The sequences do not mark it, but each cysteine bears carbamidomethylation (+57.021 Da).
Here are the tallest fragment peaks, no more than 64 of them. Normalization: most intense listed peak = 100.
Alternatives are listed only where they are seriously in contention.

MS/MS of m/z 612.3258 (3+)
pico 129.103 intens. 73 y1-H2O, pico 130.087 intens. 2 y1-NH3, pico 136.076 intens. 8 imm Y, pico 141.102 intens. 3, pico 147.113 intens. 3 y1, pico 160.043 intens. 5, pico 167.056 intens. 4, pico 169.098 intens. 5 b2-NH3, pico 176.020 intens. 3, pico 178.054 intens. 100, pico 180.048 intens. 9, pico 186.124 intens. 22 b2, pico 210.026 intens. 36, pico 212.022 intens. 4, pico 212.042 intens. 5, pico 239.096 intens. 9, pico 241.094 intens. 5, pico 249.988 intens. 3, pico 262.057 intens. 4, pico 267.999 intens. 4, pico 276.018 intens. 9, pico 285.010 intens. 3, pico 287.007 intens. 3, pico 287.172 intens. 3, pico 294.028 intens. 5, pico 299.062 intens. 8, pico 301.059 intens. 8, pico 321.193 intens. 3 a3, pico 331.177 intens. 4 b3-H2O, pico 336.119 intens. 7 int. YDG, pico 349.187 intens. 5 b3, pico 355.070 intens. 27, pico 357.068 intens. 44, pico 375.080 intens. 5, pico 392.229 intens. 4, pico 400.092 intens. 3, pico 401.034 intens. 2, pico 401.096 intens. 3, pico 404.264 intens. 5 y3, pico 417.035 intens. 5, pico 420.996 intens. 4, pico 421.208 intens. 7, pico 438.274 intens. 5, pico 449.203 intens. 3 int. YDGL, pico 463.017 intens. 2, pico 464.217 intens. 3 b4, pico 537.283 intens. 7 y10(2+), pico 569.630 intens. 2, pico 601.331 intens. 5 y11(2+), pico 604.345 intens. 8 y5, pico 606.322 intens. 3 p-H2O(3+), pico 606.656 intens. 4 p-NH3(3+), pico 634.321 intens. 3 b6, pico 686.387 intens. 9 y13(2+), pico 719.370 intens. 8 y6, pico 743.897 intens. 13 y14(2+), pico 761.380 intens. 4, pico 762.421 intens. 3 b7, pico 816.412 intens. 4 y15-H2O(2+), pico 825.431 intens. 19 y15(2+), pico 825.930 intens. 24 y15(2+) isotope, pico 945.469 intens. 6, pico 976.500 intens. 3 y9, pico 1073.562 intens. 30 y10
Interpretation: GKYDGLKPGSLDAETRK
Reliability: 99%
Elemental formula: C79H131N23O27
Calculated mass: 1833.9585 Da
Precursor error: -1.6 ppm
Share of listed intensity explained: 45%
Residues the ladder does not order: G1-K2, G5-L6, G9-L11, A13-E14, T15-R16

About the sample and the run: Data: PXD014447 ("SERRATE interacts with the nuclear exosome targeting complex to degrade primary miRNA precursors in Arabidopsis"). Source organism: Arabidopsis thaliana. Protease for the digest: trypsin. Measurements were performed with Q Exactive as the instrument.